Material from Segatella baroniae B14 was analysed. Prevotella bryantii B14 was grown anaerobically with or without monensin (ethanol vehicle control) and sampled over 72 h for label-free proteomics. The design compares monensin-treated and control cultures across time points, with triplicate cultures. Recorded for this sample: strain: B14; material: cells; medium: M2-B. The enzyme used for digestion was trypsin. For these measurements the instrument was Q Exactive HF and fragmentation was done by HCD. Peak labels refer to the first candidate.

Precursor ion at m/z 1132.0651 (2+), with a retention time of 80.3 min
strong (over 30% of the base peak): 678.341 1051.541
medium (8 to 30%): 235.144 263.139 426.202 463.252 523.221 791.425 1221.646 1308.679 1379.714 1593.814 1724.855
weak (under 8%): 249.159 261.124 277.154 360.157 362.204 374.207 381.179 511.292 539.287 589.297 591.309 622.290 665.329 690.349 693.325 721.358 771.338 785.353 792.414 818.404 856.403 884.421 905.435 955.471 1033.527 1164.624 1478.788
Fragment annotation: 235.144 (a2) | 249.159 (int YI-CO) | 261.124 (int PY) | 263.139 (b2) | 277.154 (int YI) | 360.157 (int IMD) | 362.204 (y3) | 374.207 (int IPY) | 426.202 (b3) | 463.252 (y4) | 511.292 (a4) | 523.221 (int YIMD) | 539.287 (b4) | 589.297 (int PYISQ) | 591.309 (y5) | 678.341 (y6) | 690.349 (int PYISQT) | 785.353 (b6) | 791.425 (y7) | 884.421 (b7) | 1033.527 (y9-H2O) | 1051.541 (y9) | 1164.624 (y10) | 1221.646 (y11) | 1308.679 (y12) | 1379.714 (y13) | 1478.788 (y14) | 1593.814 (y15) | 1724.855 (y16)
First choice: YVYIMDVASGIPYISQTQSK - 0.99
Mods: none
Formula: C103H159N23O32S
Monoisotopic mass: 2262.1242 Da
Cleavages seen: 15 of 19
Protein's organism: Segatella baroniae
Observed mass: 2262.116 Da
Order not fixed by the main ion series: Y1-V2, P12-Y13, Q18-K20